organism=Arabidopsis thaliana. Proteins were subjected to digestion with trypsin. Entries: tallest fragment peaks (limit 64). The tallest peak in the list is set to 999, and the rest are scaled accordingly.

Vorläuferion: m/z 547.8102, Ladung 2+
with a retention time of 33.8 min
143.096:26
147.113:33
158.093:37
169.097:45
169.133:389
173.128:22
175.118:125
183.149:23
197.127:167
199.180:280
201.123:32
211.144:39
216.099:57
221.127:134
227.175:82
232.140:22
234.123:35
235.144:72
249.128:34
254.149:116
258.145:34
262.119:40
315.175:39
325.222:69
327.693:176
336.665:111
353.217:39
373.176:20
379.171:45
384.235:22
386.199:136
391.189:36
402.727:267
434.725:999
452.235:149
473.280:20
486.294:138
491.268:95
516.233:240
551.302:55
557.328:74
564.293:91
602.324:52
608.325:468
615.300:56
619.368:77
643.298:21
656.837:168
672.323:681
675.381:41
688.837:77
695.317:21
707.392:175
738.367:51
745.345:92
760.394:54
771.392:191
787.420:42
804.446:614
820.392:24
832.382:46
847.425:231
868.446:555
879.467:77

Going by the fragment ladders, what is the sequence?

For the precursor at m/z 547.8102 in charge state 2+, the neutral mass is 1093.606 Da.

y fragments, read from the C-terminus, starting with one water and one proton (19.018):
y1 175.118: +156.100 = R
y2 232.140: +57.022 = G
y3 379.171: +147.031 = M(+15.99)
y4 516.233: +137.062 = H
y5 615.300: +99.067 = V
y6 672.323: +57.023 = G
y7 771.392: +99.069 = V
y8 868.446: +97.054 = P
How far from the last y ion to MH+? 226.17 = possibly L/I + L/I

Reading, N- to C-terminus: <226.17>PVGVHM[Oxidation]GR (unresolved stretches are given as masses).

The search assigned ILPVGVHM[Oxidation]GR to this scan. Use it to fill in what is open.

226.17 = IL (calculated 226.168)
Its calculated mass is 1093.607 Da, and the precursor gives 1093.606.

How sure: 0.99
Ion assignments:
  434.73 y8++
  672.32 y6
  804.45 y8-CH4SO
  868.45 y8
  608.33 y6-CH4SO
  169.13 int(PV-CO)
  199.18 a2
  402.73 y8-CH4SO++
  516.23 y4
  771.39 y7
  707.39 y7-CH4SO
  197.13 int(PV)
  452.24 y4-CH4SO
  386.20 y7++
  175.12 y1
  254.15 int(PVG)
  336.67 y6++
  491.27 y9++
  227.18 b2
  615.30 y5
  551.30 y5-CH4SO
  379.17 y3
  315.18 y3-CH4SO
  353.22 int(PVGV)
  211.14 int(LP)
  158.09 y1-NH3
  183.15 int(LP-CO)
  232.14 y2